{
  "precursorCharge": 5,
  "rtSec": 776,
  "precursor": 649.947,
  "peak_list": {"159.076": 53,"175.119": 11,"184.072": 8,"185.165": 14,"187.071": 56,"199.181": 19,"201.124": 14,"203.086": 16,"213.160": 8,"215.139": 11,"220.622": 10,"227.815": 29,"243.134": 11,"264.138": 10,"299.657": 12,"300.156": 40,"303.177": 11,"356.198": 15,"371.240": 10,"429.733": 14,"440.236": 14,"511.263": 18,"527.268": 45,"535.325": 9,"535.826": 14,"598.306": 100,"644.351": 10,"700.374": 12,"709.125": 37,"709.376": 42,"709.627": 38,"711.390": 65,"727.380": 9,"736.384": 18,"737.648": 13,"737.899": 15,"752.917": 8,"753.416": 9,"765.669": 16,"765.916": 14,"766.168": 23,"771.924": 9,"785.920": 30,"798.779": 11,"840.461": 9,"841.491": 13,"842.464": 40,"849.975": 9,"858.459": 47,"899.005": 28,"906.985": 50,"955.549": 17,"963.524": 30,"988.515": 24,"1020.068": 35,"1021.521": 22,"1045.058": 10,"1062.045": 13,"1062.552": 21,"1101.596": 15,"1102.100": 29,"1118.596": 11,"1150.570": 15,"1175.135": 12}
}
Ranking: {"GEIIPRPITSNYREGLSVLEYFIASHGAR": 0.90}
PTMs: none
Molecular formula: C146H229N41O43
Monoisotopic mass: 3244.6993 Da
Cleavages seen: 11 of 28
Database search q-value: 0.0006
Precursor neutral mass: 3244.699 Da
Assignments:
598.306	y6
711.390	y7
187.071	b2
159.076	a2
858.459	y8
527.268	y5
300.156	b3
1021.521	y9
511.263	y9++
356.198	y7++
1150.570	y10
429.733	y8++
440.236	y4
185.165	internal VL-CO
201.124	internal LS
299.657	y6++
175.119	y1
303.177	y3
243.134	internal EI
215.139	internal IT
264.138	y5++
220.622	y4++
213.160	internal VL

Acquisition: Bacterial colonies isolated from retail chicken meat, screened with a chromogenic hippuricase assay for Campylobacter jejuni, were analysed by shotgun proteomics to verify species identity. Isolates with both positive and negative enzymatic results were included. Recorded for this sample: material: bacterial colonies isolated from retail chicken meat; medium: selective agar, microaerobic, 37 °C; extract: whole-cell lysate, in-gel trypsin digest. The proteins underwent trypsin digestion. Source instrument: Orbitrap Exploris 240.